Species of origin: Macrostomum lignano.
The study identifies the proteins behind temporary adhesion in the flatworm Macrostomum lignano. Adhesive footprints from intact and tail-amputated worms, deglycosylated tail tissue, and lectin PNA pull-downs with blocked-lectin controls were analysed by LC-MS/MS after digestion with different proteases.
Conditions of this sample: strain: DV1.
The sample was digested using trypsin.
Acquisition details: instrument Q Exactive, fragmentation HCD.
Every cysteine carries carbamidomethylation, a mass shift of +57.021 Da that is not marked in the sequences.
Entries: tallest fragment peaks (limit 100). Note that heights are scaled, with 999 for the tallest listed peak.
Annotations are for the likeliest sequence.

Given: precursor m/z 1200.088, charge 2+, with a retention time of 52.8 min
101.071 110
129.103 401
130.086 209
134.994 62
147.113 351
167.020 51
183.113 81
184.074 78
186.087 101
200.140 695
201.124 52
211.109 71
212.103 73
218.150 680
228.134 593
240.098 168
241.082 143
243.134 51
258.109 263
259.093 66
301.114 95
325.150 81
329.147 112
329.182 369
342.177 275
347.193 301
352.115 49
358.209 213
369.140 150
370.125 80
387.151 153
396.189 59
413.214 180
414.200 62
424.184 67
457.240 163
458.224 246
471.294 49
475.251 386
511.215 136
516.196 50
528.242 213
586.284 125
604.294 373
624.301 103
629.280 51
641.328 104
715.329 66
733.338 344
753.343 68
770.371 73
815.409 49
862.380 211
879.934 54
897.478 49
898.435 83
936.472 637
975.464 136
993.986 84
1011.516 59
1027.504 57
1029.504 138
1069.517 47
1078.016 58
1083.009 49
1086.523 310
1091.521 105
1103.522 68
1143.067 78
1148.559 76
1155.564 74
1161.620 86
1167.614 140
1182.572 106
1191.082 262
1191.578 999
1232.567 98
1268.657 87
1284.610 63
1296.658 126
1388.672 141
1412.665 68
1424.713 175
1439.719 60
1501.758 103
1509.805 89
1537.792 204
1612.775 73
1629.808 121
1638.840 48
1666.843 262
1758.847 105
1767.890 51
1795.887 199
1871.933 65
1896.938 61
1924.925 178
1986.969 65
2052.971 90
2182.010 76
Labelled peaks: y1 147.11 | y2 218.15 | y3 347.19 | y4 475.25 | y5 604.29 | y6 733.34 | y7 862.38 | y8 975.46 | y9 1103.52 | y10 1232.57 | y11 1388.67 | y12 1501.76 | y13 1629.81 | y13^2+ 815.41 | y14 1758.85 | y14^2+ 879.93 | y15 1871.93 | y15^2+ 936.47 | y16 1986.97 | y16^2+ 993.99 | y17^2+ 1029.50 | y18^2+ 1086.52 | y19^2+ 1143.07 | b2 228.13 | b3 342.18 | b4 413.21 | b5 528.24 | b6 641.33 | b7 770.37 | b8 898.44 | b9 1011.52 | b10 1167.61 | b11 1296.66 | b12 1424.71 | b13 1537.79 | b14 1666.84 | b15 1795.89 | b16 1924.93 | b17 2052.97 | b18 2182.01 | b18^2+ 1091.52 | y1-H2O 129.10 | y1-NH3 130.09 | y2-NH3 201.12 | y3-H2O 329.18 | y4-H2O 457.24 | y4-NH3 458.22 | y5-H2O 586.28 | y6-H2O 715.33 | y13-NH3 1612.78 | y18-NH3^2+ 1078.02 | b2-NH3 211.11 | b3-NH3 325.15 | b4-NH3 396.19 | b5-NH3 511.22 | b6-NH3 624.30 | b7-NH3 753.34 | b18-NH3^2+ 1083.01 | a2 200.14 | a11 1268.66 | a13 1509.81 | a14 1638.84 | a15 1767.89 | a16 1896.94 | prec-H2O^2+ 1191.08 | prec-NH3^2+ 1191.58 | int(NA) 186.09 | int(EQ-H2O) 240.10 | int(EE-H2O) 241.08 | int(LE) 243.13 | int(EQ) 258.11 | int(EE) 259.09 | int(NAD) 301.11 | int(QEA) 329.15 | int(EEQ-H2O) 369.14 | int(EEQ) 387.15 | int(LNAD) 414.20 | int(EEEQ) 516.20 | imm. Q 101.07
Hits: {"NLNADLEQLREQLEEEQEAK": "near certain, 99%"}
Elemental formula: C99H163N29O40 | Theoretical neutral mass: 2398.1612 Da | Intensity explained: 90% | Bonds covered: 19 of 19 | Stretches of unproven order: none